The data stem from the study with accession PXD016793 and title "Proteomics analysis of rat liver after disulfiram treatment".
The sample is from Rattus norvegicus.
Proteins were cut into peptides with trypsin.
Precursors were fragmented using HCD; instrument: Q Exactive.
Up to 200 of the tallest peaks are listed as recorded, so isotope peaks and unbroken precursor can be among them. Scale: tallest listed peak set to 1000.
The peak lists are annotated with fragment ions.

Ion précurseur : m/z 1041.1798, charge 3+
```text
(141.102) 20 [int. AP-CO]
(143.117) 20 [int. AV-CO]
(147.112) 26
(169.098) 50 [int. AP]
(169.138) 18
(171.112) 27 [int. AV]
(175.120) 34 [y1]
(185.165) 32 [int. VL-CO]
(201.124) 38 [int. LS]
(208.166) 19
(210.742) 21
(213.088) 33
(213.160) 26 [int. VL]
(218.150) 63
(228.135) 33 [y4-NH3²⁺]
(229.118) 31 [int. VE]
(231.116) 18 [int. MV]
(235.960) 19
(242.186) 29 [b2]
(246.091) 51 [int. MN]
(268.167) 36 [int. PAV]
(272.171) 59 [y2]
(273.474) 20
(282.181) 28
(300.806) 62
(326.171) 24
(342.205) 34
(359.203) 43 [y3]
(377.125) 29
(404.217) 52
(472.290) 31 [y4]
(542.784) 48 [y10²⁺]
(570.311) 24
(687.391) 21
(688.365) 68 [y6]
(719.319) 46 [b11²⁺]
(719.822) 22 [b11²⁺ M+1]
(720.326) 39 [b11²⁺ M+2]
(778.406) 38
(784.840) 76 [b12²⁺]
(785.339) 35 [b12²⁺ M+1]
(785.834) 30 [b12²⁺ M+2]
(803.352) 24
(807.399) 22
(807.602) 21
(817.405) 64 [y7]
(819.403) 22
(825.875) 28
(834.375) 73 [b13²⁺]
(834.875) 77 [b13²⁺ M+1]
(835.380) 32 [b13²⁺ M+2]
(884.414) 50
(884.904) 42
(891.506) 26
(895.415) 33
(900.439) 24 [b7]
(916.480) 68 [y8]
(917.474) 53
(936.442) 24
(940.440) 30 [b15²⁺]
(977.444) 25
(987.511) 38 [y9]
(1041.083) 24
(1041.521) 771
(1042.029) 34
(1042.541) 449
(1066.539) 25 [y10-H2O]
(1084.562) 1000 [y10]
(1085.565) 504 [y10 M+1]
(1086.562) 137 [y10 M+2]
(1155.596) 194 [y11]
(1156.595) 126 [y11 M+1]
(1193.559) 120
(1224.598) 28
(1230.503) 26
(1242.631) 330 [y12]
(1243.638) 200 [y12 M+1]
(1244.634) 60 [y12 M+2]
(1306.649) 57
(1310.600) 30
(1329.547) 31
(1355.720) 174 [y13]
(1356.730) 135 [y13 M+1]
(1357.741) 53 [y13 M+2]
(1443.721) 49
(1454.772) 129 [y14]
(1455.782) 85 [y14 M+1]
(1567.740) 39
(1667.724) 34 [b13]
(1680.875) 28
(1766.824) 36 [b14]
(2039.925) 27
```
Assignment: IKHPTYC[Carbamidomethyl]YEMNMVVLSAPAVESELSPR [0.99]
Mods: carbamidomethylation on C7
Cleavages seen: 17 of 26
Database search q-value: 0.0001
Protein match: Murinoglobulin-1 (Mug1, Q03626)
Position in protein: 683-709
Protein's organism: Rattus norvegicus
Measured neutral mass: 3120.518 Da
Order taken from the database: I1-K2, H3-C7, Y8-N11, S22-E23